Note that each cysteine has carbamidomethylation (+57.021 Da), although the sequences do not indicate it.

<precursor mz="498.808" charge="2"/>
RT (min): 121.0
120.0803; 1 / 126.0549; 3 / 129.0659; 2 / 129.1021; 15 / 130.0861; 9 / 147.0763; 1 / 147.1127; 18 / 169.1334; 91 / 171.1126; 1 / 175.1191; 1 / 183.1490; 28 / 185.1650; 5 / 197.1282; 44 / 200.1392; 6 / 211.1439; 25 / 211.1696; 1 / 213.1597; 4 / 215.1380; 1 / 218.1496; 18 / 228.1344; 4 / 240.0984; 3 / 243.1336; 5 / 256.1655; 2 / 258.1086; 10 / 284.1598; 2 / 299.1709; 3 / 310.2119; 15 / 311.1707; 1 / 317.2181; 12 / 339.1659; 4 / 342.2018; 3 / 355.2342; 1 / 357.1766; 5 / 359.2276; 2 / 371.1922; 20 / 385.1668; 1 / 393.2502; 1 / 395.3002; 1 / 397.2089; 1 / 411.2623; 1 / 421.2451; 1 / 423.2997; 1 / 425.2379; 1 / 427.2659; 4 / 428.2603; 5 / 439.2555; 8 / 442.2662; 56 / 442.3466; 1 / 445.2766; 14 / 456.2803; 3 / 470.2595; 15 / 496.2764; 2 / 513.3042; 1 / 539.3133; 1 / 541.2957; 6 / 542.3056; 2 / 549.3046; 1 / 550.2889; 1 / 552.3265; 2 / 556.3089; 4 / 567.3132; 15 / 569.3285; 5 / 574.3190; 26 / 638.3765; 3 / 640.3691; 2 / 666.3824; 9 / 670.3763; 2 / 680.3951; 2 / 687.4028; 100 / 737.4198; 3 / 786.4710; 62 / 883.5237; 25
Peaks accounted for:
y1 +K	147.1127
y2 +A	218.1496
y3 +V	317.2181
y4 +Q	445.2766
y5 +E	574.3190
y6 +L	687.4028
y7 +V	786.4710
y8 +P	883.5237
y8++	442.2662
b2 +LP	211.1439
b3 +V	310.2119
b4 +L	423.2997
b6 +EQ	680.3951
y1-H2O	129.1021
y1-NH3	130.0861
y2-H2O	200.1392
y4-H2O	427.2659
y5-H2O	556.3089
y6-NH3	670.3763
a2	183.1490
a4	395.3002
int PV-CO	169.1334
int VA	171.1126
int VL-CO	185.1650
int PV	197.1282
int VL	213.1597
int LE-CO	215.1380
int QV	228.1344
int EQ-H2O	240.0984
int LE	243.1336
int EQ	258.1086
int QVA	299.1709
int EQV-H2O	339.1659
int VLE	342.2018
int EQV	357.1766
int LEQ	371.1922
int PVLE	439.2555
int VLEQ	470.2595
int PVLEQ	567.3132
int PVLEQV	666.3824
Putative IDs:
- LPVLEQVAK, probability 99%
Modifications: none; Elemental formula: C46H81N11O13; Intensity explained: 92%; Bond coverage: 8 of 8; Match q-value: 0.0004; Precursor neutral mass: 995.601 Da; Order taken from the database: none

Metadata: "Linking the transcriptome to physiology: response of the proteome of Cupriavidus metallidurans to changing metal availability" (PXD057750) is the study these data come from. organism=Cupriavidus metallidurans CH34. Conditions of this sample: medium: Tris-buffered mineral salt medium with sodium gluconate. The protein sample was treated with trypsin for digestion. Instrument: Orbitrap Exploris 480 (fragmentation by HCD).